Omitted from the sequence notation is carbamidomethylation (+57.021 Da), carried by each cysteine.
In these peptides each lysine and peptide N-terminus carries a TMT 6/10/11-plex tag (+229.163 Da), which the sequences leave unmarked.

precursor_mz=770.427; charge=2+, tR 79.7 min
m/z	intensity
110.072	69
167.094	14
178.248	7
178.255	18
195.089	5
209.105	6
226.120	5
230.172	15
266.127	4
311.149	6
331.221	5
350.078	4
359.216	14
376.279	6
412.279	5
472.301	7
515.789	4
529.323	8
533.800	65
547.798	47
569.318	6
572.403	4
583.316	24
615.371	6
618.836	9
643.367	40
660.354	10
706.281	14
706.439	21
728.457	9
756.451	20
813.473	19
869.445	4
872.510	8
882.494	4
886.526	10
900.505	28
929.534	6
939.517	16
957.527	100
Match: EIGNIGSGHAATAL 99%
Modifications: only the fixed ones | Molecular formula: C63[13C]4H111N18[15N]O22 | Theoretical neutral mass: 1538.8256 Da | Bonds covered: 10 of 13 | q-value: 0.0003 | Protein: CheC, inhibitor of MCP methylation (Dhaf_4130, B8FTP7) | Organism: Desulfitobacterium hafniense | Stretches of unproven order: T12-L14
Peak labels:
  110.072 imm. H
  167.094 GH-CO internal
  195.089 GH internal
  209.105 HA internal
  230.172 whole tag
  266.127 GHA internal
  331.221 a1
  359.216 b1
  472.301 b2
  529.323 b3
  547.798 b9(2+)
  615.371 a4
  618.836 b11(2+)
  643.367 b4
  660.354 b12-H2O(2+)
  728.457 a5
  756.451 b5
  813.473 b6
  872.510 a7
  882.494 b7-H2O
  900.505 b7
  929.534 a8
  939.517 b8-H2O
  957.527 b8

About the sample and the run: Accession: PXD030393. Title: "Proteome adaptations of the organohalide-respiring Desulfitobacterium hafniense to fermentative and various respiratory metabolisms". Species sampled: Desulfitobacterium hafniense DCB-2. Experimental condition: strain: DCB-2; material: cells; extract: OFF-Gel peptide fraction; fraction: 04. Digestion was done with trypsin. MS instrument: Orbitrap Fusion Lumos | fragmentation: HCD.